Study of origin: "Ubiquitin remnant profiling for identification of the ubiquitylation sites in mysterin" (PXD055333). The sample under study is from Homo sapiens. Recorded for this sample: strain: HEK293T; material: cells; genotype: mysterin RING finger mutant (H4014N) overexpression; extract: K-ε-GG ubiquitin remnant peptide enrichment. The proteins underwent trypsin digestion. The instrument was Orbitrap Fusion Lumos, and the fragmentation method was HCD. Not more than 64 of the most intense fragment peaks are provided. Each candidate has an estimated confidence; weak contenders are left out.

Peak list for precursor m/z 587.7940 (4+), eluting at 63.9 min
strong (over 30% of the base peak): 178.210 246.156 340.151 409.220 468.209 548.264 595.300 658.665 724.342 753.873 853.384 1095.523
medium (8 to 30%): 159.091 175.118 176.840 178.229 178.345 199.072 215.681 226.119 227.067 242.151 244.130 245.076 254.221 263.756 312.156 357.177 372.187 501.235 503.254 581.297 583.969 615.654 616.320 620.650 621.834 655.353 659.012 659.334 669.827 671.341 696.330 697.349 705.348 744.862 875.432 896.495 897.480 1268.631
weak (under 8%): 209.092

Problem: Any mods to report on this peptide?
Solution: Affirmative: a diglycine remnant of ubiquitin on K13.

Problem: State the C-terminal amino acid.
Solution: R, arginine.

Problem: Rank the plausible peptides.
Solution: EDLQLDKPASGVK[GG]EEWYAR 0.99

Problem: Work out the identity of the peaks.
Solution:
175.118: y1+
246.156: y2+
409.220: y3+
595.300: y4+
724.342: y5+
853.384: y6+
1095.523: y7+
548.264: y7++
669.827: y10++
705.348: y11++
753.873: y12++
875.432: y14++
245.076: b2+
744.862: y12-H2O++
227.067: b2-H2O+
340.151: b3-H2O+
468.209: b4-H2O+
581.297: b5-H2O+
242.151: internal-LQ
244.130: internal-DK
357.177: internal-DLQ
372.187: internal-K[GG]E
159.091: immonium W